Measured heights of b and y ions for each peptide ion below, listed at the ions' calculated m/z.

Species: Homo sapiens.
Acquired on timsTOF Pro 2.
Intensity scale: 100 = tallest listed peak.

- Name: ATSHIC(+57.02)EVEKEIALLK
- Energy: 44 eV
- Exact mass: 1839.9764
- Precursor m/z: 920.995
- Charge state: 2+
# mass	I(rel) %	label
373.2809	90.2	y3
397.1830	41.2	b4
444.3181	19.6	y4
510.2671	56.9	b5
557.4021	100.0	y5
670.2977	51.0	b6
799.3403	21.6	b7
814.5397	19.6	y7
898.4088	43.1	b8
943.5823	92.1	y8
1027.4513	41.2	b9
1042.6506	84.3	y9
1171.6932	98.0	y10
1284.5889	66.7	b11
1331.7239	43.1	y11
1444.8080	21.6	y12

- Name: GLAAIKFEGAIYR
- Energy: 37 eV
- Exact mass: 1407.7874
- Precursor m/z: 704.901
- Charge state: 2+
# mass	I(rel) %	label
242.1499	100.0	b3
313.1870	83.7	b4
338.1823	8.1	y2
426.2711	35.8	b5
522.3035	8.1	y4
579.3250	95.9	y5
701.4344	56.1	b7
708.3675	68.3	y6
830.4771	8.1	b8
855.4359	91.1	y7
887.4985	13.0	b9
983.5309	65.9	y8
1096.6150	43.1	y9
1167.6521	10.6	y10
1234.6830	9.8	b12
1238.6892	37.4	y11

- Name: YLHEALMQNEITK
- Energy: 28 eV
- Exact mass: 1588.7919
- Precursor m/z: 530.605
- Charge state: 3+
# mass	I(rel) %	label
248.1605	39.4	y2
307.6503	100.0	b5 2+
361.2445	47.2	y3
414.2136	48.0	b3
490.2871	81.9	y4
543.2562	36.2	b4
604.3301	18.9	y5
614.2933	67.7	b5
615.2846	8.7	b10 2+
657.3295	30.7	y11 2+
727.3774	39.4	b6
732.3887	29.9	y6
858.4178	7.9	b7
863.4291	25.2	y7
986.4764	40.9	b8
1229.5619	17.3	b10

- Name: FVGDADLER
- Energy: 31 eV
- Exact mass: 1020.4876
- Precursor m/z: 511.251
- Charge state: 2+
# mass	I(rel) %	label
247.1441	13.0	b2
304.1616	14.5	y2
304.1656	15.9	b3
417.2456	61.7	y3
532.2725	17.7	y4
603.3097	86.4	y5
718.3366	17.7	y6
718.3406	29.9	b7
775.3581	100.0	y7
874.4265	14.2	y8

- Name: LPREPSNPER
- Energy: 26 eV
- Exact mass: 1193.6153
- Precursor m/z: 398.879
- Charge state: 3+
# mass	I(rel) %	label
401.2143	38.6	y3
492.7465	100.0	y8 2+
496.2878	21.9	b4
515.2573	62.2	y4
541.2729	59.7	y9 2+
593.3406	8.4	b5
602.2892	26.0	y5
680.3726	11.8	b6
699.3420	51.3	y6
794.4155	10.9	b7
828.3846	45.4	y7